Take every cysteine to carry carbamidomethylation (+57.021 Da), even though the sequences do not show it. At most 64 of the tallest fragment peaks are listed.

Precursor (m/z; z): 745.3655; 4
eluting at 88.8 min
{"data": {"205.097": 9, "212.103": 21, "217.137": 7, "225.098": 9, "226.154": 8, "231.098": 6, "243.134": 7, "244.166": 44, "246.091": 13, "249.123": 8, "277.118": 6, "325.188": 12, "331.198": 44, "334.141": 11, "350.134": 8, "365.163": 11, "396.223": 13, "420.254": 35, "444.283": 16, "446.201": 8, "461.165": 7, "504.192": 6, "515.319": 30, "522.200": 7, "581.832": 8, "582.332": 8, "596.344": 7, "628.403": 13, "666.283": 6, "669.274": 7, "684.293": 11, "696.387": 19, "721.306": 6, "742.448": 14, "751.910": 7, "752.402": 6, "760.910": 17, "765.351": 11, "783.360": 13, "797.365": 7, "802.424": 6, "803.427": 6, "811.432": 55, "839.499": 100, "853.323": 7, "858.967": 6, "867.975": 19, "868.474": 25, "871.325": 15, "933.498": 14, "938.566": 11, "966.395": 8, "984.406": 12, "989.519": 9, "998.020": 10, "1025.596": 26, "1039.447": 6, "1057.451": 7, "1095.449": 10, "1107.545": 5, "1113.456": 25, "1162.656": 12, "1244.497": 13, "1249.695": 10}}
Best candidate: GMGFEFSDIEMLTEAASHSVPNIAISPK - firm, 99%
Elemental formula: C131H204N32O43S2; Theoretical neutral mass: 2977.4201 Da; Mass error: +4.3 ppm; Intensity explained: 87%; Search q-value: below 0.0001; Neutral mass: 2977.433 Da; Order not fixed by the main ion series: G1-G3, F4-E5, S7-D8, P27-K28
Peak annotations: 205.097 -> internal GF; 212.103 -> internal PN; 225.098 -> internal SH; 226.154 -> y2-18; 231.098 -> internal TE; 243.134 -> internal IE; 244.166 -> y2; 246.091 -> b3; 249.123 -> internal FE-28; 277.118 -> internal FE; 325.188 -> internal PNI; 331.198 -> y3; 334.141 -> internal GFE; 350.134 -> internal FSD; 396.223 -> internal PNIA; 420.254 -> y8^2; 444.283 -> y4; 504.192 -> b5-18; 515.319 -> y5; 522.200 -> b5; 581.832 -> y11^2; 582.332 -> y11^2 iso1; 596.344 -> internal PNIAIS; 628.403 -> y6; 669.274 -> b6; 696.387 -> y14^2; 742.448 -> y7; 751.910 -> y15-18^2; 752.402 -> y15-17^2; 760.910 -> y15^2; 802.424 -> y16-18^2; 811.432 -> y16^2; 839.499 -> y8; 853.323 -> b8-18; 858.967 -> y17-18^2; 867.975 -> y17^2; 868.474 -> y17^2 iso1; 871.325 -> b8; 933.498 -> y18^2; 938.566 -> y9; 966.395 -> b9-18; 984.406 -> b9; 998.020 -> y19^2; 1025.596 -> y10; 1095.449 -> b10-18; 1113.456 -> b10; 1162.656 -> y11; 1244.497 -> b11; 1249.695 -> y12

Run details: Proteins were digested with trypsin. The spectra were recorded with HCD fragmentation.